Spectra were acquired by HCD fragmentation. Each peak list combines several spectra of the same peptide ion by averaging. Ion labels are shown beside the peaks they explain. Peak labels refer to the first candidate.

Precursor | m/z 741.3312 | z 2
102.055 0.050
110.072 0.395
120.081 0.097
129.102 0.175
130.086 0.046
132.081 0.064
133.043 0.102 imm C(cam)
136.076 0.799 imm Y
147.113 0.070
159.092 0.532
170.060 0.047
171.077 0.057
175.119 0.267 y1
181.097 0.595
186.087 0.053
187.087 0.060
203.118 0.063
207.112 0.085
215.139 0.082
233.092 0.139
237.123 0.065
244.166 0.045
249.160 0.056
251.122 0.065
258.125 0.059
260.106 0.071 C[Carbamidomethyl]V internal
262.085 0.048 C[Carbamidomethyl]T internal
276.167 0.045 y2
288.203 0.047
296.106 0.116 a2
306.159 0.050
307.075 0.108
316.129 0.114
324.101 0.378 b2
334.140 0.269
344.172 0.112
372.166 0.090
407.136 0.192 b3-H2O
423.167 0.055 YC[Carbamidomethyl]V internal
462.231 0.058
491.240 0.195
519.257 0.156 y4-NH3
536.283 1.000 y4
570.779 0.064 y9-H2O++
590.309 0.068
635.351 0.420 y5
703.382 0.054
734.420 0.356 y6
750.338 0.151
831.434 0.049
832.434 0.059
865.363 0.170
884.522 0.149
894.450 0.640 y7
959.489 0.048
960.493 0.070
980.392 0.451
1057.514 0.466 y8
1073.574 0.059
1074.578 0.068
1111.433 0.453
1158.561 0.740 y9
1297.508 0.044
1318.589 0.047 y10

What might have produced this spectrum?
YC[Carbamidomethyl]TYC[Carbamidomethyl]VVPYTR
Probability: 99%